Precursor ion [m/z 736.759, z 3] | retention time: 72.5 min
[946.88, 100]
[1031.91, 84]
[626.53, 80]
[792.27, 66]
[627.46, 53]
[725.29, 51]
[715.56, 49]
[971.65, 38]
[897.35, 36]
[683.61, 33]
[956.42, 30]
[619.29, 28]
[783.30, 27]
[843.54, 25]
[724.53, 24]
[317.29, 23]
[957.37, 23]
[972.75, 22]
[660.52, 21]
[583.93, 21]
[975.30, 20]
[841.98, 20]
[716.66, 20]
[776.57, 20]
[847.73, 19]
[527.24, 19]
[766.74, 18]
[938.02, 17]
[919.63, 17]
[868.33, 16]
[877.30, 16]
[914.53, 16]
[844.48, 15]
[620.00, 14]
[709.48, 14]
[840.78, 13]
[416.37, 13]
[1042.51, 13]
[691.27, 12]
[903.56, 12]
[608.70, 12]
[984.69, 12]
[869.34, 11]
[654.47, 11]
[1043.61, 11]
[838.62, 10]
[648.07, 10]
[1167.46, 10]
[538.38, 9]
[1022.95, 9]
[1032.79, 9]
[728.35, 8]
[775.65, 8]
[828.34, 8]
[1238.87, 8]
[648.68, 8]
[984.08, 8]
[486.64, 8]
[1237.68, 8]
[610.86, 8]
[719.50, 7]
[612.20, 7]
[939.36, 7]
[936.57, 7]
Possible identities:
#1 ITGLAAVTTQPLAGAQGELVGLK [0.99]
Explained peaks:
mz,ion
946.88,b20++
1031.91,b22++
626.53,b7
792.27,y16++
715.56,y7
971.65,y10
897.35,b19++
683.61,b15++
843.54,y8
317.29,y3
972.75,y10 iso1
583.93,b12++
975.30,b21++
716.66,y7 iso1
527.24,b6 or b11++
877.30,y18++
914.53,y9
844.48,y8 iso1
709.48,b8-H2O
840.78,b18++
416.37,y4
1042.51,y11
691.27,y14++
1043.61,y11 iso1
648.07,b14++
486.64,y10++
1237.68,b13

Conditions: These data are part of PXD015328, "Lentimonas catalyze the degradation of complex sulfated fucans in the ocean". Conditions of this sample: organism: Lentimonas sp; material: cells; extract: soluble proteins, in-gel tryptic digest. The proteins underwent trypsin digestion. Instrument and fragmentation method: LTQ Orbitrap, CID. Fragments were measured at unit resolution, so match them within 0.5 m/z.